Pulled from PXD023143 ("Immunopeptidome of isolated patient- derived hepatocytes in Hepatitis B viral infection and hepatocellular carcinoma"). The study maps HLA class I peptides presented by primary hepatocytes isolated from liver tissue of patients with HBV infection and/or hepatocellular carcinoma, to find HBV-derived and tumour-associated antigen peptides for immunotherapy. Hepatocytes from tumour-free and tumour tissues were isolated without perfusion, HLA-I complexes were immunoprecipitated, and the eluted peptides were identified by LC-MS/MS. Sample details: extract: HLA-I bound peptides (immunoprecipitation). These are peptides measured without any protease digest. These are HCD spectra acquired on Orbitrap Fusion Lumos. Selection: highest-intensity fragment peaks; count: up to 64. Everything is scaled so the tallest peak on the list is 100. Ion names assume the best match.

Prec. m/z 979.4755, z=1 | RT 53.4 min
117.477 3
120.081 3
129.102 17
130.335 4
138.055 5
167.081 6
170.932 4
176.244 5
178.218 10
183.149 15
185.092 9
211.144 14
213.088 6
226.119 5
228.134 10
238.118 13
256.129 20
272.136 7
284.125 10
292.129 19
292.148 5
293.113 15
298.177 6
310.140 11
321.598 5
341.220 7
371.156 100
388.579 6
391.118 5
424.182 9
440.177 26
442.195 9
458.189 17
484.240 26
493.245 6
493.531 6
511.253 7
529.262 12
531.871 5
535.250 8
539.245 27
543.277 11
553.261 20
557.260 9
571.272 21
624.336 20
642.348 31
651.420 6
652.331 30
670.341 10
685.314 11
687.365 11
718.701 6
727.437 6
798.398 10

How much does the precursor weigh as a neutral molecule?
Taking the proton mass 1.00728 off the m/z and then multiplying by 1 gives 978.468 Da.

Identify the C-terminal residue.
Y (tyrosine).

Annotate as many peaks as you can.
310.14 [y_2], 211.14 [b_2], 298.18 [b_3], 484.24 [b_5], 571.27 [b_6], 670.34 [b_7], 798.40 [b_8], 292.13 [y_2-H2O], 553.26 [b_6-H2O], 652.33 [b_7-H2O], 183.15 [a_2], 543.28 [a_6], 642.35 [a_7], 238.12 [int PSA-H2O], 256.13 [int PSA], 371.16 [int PSAD], 458.19 [int PSADS], 557.26 [int PSADSV]

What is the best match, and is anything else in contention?
#1 LPSADSVQY (99%)

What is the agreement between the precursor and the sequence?
The m/z calculates to 979.4731, so the error is +2.4 ppm.

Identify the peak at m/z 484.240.
m/z 484.240 is b_5: the first 5 residues (LPSAD), charge 1+.

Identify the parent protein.
Nuclear pore complex protein Nup205 (NUP205, Q92621), residues 573 to 581.